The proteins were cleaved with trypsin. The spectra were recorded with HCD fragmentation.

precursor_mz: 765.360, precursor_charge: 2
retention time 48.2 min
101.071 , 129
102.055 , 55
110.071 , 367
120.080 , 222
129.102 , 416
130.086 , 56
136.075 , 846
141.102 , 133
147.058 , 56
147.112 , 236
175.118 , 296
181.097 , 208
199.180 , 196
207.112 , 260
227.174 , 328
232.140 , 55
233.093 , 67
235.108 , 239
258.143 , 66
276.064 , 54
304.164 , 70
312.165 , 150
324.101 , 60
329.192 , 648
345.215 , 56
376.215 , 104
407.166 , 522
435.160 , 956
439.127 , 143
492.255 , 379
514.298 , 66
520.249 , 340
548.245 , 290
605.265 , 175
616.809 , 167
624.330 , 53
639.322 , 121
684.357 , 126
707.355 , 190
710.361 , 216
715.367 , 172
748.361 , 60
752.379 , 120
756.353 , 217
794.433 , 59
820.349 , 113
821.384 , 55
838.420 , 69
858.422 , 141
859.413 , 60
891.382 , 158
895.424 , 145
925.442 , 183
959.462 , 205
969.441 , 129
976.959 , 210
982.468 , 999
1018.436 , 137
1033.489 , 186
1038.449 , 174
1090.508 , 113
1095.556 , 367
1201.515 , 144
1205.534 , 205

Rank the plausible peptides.
[Gln->pyro-Glu]-QADHLGSQAFYPGR [very strong, 99%]

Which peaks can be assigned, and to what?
{"101.07": "imm Q", "110.07": "imm H", "120.08": "imm F", "136.08": "imm Y", "175.12": "y1", "232.14": "y2", "258.14": "internal-LGS", "312.17": "y3-NH3", "329.19": "y3", "407.17": "a4", "435.16": "b4", "492.26": "y4", "520.25": "a5", "548.25": "b5", "605.27": "b6", "616.81": "y11++", "639.32": "y5", "710.36": "y6", "756.35": "precursor-H2O++", "820.35": "b8", "821.38": "y7-NH3", "838.42": "y7", "891.38": "b9", "925.44": "y8", "982.47": "y9", "1038.45": "b10", "1095.56": "y10", "1201.52": "b11"}

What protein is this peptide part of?
Phospholipid scramblase 2 (PLSCR2, Q9NRY7), residues 32 to 45.

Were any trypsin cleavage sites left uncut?
None.